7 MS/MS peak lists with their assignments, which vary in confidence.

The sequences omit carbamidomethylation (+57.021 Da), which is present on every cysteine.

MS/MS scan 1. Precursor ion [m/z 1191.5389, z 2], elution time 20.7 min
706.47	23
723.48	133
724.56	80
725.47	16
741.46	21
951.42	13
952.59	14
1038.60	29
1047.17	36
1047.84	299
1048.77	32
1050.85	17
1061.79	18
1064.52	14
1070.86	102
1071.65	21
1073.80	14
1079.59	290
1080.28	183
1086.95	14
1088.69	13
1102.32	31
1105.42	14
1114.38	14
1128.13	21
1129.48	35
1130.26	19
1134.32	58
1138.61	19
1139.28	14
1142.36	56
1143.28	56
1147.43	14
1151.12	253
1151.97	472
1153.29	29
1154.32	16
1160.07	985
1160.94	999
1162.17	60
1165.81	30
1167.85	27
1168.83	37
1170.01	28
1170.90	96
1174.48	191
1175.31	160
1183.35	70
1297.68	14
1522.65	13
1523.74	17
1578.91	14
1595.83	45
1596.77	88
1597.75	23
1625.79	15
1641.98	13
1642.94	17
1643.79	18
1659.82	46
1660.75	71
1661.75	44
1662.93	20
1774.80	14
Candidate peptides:
1. KPGM(ox)FFNPEESELDLTYGNR with a sodium ion in place of a proton (+21.982 Da); the site is not settled	very low, 35%
Peaks accounted for: 723.48 [y6], 1047.84 [b18^2], 1080.28 [y9], 1167.85 [y10], 1659.82 [b14]

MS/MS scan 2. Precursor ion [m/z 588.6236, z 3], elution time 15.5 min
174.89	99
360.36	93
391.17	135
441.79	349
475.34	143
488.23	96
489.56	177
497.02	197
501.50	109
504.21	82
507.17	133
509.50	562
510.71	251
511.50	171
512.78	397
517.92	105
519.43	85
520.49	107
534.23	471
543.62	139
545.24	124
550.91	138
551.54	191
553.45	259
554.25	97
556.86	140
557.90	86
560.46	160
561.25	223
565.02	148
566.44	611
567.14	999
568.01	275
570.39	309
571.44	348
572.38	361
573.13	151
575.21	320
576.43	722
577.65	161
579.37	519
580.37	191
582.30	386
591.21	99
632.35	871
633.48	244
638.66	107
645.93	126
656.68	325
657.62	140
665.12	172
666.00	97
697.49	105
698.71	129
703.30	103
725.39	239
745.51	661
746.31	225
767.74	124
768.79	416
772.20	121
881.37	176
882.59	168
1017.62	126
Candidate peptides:
1. LNSHMN(deam)ALHLGSQANR	high, 90%
Peaks accounted for: 360.36 [y3], 441.79 [y8^2 or b8^2], 488.23 [y4], 501.50 [b9-H2O^2], 534.23 [y10^2], 567.14 [b10^2], 575.21 [y5], 591.21 [y11^2], 632.35 [y6], 633.48 [y6 iso1], 656.68 [y12^2], 703.30 [b13^2], 725.39 [y13^2], 745.51 [y7], 746.31 [y7 iso1], 768.79 [y14^2]

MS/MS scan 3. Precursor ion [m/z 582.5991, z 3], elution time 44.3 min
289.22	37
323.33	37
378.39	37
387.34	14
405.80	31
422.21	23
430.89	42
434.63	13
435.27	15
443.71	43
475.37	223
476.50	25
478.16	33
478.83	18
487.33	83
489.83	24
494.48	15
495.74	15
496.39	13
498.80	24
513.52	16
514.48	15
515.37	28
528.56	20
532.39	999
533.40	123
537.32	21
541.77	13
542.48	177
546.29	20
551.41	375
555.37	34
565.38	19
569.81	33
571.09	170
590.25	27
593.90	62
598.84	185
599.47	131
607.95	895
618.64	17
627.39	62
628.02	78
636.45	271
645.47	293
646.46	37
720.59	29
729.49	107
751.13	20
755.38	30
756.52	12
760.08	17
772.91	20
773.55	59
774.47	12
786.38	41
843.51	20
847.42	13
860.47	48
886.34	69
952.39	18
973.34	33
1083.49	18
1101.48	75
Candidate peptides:
1. NIHE(me)SCMSQIGWNR	moderate, 80%
Peaks accounted for: 289.22 [y2], 323.33 [y5^2], 430.89 [y7^2], 443.71 [b7^2], 475.37 [y3], 476.50 [y3 iso1], 487.33 [b8^2 or y8-H2O^2], 515.37 [y4-NH3], 532.39 [y4], 533.40 [y4 iso1], 542.48 [b9-H2O^2], 551.41 [b9^2], 598.84 [b10-H2O^2], 607.95 [b10^2], 636.45 [b11^2], 645.47 [y5], 646.46 [y5 iso1], 729.49 [b12^2], 755.38 [b6], 756.52 [b6 iso1], 773.55 [y6], 774.47 [y6 iso1], 786.38 [b13^2], 860.47 [y7], 886.34 [b7], 973.34 [b8], 1101.48 [b9]

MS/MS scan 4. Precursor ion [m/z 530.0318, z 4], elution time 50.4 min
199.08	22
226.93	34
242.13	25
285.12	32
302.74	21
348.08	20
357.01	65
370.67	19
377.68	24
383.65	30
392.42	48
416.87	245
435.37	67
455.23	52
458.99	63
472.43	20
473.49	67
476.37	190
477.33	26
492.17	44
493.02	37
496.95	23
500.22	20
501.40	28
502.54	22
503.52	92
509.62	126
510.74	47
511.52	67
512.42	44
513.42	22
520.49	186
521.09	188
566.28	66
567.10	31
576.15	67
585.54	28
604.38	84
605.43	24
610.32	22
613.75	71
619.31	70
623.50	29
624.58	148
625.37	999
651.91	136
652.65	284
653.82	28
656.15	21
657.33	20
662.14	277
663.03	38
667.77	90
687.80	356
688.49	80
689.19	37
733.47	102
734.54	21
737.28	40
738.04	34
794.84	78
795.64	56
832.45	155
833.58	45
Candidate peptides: no confident match

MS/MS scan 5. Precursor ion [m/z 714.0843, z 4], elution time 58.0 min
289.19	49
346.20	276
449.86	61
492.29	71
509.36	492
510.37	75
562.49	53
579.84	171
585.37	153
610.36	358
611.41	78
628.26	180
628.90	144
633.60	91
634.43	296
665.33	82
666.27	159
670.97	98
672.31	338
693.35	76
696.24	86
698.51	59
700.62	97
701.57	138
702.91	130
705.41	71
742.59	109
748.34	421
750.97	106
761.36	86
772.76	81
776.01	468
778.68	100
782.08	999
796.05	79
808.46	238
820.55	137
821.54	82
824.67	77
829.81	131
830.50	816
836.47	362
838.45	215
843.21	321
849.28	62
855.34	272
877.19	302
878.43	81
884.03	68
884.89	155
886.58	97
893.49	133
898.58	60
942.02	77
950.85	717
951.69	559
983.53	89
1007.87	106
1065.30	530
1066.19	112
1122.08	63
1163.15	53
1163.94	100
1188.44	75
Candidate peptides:
1. MMTKKPGM(ox)FFNPEESELDLTYGNR isolated at M+2	low, 50%
2. M(ox)MTKKPGMFFNPEESELDLTYGNR isolated at M+2	very low, 25%
3. MM(ox)TKKPGMFFNPEESELDLTYGNR isolated at M+2	very low, 20%
Positional isomers that this scan does not fully resolve.
Peaks accounted for for the first candidate: 289.19 [y2], 346.20 [y3], 509.36 [y4], 510.37 [y4 iso1], 610.36 [y5], 611.41 [y5 iso1], 634.43 [b16^3], 665.33 [b11^2], 672.31 [b17^3], 748.34 [b19^3], 778.68 [b13^2], 782.08 [b20^3], 820.55 [y7-H2O], 821.54 [y7-H2O iso1], 830.50 [y21^3], 836.47 [b21^3], 838.45 [y7], 843.21 [b14^2], 855.34 [b22^3], 886.58 [b15^2], 893.49 [a8 or b23^3], 942.02 [b16-H2O^2], 950.85 [b16^2], 1007.87 [b17^2], 1065.30 [b18^2], 1163.15 [b20-H2O^2]

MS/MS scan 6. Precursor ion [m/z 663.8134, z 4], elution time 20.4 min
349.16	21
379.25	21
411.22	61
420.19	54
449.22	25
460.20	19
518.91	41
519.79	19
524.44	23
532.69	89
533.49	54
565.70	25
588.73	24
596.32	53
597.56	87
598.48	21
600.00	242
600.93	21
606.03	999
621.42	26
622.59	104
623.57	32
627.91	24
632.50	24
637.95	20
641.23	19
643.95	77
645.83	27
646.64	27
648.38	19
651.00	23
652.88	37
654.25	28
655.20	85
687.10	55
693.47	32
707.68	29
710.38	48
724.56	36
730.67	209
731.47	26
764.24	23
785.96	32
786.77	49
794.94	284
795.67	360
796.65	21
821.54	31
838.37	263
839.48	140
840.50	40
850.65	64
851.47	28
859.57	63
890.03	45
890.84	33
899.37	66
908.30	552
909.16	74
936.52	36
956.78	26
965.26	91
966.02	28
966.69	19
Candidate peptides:
1. KPGM(ox)FFNPEESELDLTYGN(deam)RYK	moderate, 75%
2. KP(ox)GMFFNPEESELDLTYGN(deam)RYK	very low, 5%
Positional isomers that this scan does not fully resolve.
Peaks accounted for for the first candidate: 532.69 [b9^2], 597.56 [b10^2], 600.00 [y15-H2O^3 or y15-NH3^3], 606.03 [y15^3], 622.59 [y10^2], 730.67 [y12^2], 794.94 [y13^2], 838.37 [b7], 839.48 [b7 iso1], 908.30 [y15^2], 965.26 [y16^2]

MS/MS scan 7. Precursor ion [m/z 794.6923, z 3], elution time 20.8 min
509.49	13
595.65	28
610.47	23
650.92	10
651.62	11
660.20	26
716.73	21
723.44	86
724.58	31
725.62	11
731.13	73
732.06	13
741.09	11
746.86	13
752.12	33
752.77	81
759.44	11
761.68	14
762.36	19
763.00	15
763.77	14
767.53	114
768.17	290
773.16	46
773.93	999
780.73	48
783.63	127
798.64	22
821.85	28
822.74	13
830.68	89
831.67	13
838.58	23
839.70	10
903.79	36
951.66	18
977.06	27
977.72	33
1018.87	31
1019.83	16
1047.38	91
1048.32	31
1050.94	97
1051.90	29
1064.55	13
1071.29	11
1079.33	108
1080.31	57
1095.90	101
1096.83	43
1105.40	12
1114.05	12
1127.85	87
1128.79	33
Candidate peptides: not identified

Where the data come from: The sample was sourced from Homo sapiens. Proteolysis was carried out with trypsin. Instrument and fragmentation method: LTQ Orbitrap, CID. Fragments were measured at unit resolution, so match them within 0.5 m/z.